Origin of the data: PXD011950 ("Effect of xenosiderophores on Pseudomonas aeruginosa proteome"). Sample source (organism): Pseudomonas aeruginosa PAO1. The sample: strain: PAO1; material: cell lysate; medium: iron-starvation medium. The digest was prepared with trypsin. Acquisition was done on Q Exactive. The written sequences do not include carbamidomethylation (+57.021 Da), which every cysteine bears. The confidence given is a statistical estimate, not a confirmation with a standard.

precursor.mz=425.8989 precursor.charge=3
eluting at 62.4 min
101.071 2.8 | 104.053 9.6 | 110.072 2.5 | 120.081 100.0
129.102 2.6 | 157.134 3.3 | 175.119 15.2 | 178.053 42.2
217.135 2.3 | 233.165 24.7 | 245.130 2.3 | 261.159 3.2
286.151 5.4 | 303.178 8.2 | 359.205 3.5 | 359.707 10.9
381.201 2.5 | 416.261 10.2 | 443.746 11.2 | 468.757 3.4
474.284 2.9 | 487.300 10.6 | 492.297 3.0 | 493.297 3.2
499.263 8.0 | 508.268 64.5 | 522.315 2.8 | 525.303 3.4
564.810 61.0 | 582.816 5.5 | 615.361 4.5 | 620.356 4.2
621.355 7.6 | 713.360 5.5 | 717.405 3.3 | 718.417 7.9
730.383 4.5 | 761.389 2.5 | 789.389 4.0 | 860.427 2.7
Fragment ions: 175.119 y1 +R, 303.178 y2 +Q, 416.261 y3 +L, 487.300 y4 +A, 615.361 y6 +GA, 730.383 y7 +D, 443.746 y8^2 +R, 508.268 y9^2 +E, 564.810 y10^2 +L, 261.159 b2 +FL, 789.389 b7, 860.427 b8 +A, 286.151 y2-NH3, 713.360 y7-NH3, 499.263 y9-H2O^2, 233.165 a2, 761.389 a7, 101.071 immonium Q, 120.081 immonium F
Match: FLERDGAALQR, 0.99
Elemental formula: C55H90N18O17; Theoretical neutral mass: 1274.6731 Da; Precursor mass error: +1.4 ppm; Intensity explained: 73%; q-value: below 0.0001; From protein: PvdL (pvdL, Q9I157); Position in protein: 732-742; Species: Pseudomonas aeruginosa; Residues the ladder does not order: G6-A7